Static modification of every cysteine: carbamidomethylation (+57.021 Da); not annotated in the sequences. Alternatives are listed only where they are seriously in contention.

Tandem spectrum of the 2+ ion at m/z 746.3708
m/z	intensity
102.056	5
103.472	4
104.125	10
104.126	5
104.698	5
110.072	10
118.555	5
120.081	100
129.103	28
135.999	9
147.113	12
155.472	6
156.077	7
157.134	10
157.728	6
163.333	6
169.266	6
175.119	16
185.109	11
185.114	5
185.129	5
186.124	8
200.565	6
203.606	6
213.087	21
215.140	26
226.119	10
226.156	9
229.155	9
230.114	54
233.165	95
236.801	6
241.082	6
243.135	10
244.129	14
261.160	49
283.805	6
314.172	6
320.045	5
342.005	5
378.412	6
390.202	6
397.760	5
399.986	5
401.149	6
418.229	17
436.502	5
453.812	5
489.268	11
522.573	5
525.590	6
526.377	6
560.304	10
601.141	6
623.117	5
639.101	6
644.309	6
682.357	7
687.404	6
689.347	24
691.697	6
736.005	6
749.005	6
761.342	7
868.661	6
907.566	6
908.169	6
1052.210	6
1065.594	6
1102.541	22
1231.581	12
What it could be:
1. FLEEGNLEAAAAEK (prob. 99%)
Precursor mass error: +1.2 ppm
Matched intensity: 50%
Backbone bonds with an ion: 7 of 13
Species: Mus musculus
Stretches of unproven order: F1-L2, E4-L7, A11-E13
Peak labels: 102.056: imm E | 120.081: imm F | 129.103: y1-H2O | 147.113: y1 | 215.140: internal LE-CO | 233.165: a2 | 243.135: internal LE | 261.160: b2 | 314.172: internal LEA | 390.202: b3 | 418.229: y4 | 489.268: y5 | 560.304: y6 | 689.347: y7 | 1102.541: y11 | 1231.581: y12

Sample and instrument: Organism(s): Mus musculus. Proteolytic enzyme: trypsin. MS instrument: Q Exactive HF. The software merged each recognised isotope cluster into one peak at charge 1.